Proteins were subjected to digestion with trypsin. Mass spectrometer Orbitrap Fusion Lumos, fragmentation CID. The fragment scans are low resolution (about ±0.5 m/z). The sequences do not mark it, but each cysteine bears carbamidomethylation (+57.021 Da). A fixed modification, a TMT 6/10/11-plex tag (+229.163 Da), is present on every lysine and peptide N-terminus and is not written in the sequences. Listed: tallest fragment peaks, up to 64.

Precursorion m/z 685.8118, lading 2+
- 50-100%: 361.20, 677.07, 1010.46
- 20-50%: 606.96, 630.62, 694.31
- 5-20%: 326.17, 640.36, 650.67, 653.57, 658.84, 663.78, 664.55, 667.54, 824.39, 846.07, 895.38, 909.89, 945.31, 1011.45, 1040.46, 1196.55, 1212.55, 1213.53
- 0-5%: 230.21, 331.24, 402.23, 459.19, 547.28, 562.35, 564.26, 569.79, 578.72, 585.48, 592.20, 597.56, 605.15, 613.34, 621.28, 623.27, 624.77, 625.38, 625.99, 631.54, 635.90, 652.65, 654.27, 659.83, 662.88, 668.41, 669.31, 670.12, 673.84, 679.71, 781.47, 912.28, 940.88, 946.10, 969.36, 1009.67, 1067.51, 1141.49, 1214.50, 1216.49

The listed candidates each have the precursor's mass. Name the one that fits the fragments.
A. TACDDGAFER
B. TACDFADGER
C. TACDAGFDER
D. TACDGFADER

Answer: B
The counts of b and y ions that match are 9 for A, 14 for B, 10 for C and 9 for D.

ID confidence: very strong
Labelled peaks: y3 at 361.20 | y5 at 547.28 | y6 at 694.31 | y8 at 969.36 | y9 at 1040.46 | b1 at 331.24 | b2 at 402.23 | b3 at 562.35 | b5 at 824.39 | b6 at 895.38 | b7 at 1010.46 | b8 at 1067.51 | b9 at 1196.55 | y4-NH3 at 459.19 | prec-H2O²⁺ at 677.07 | b7+i at 1011.45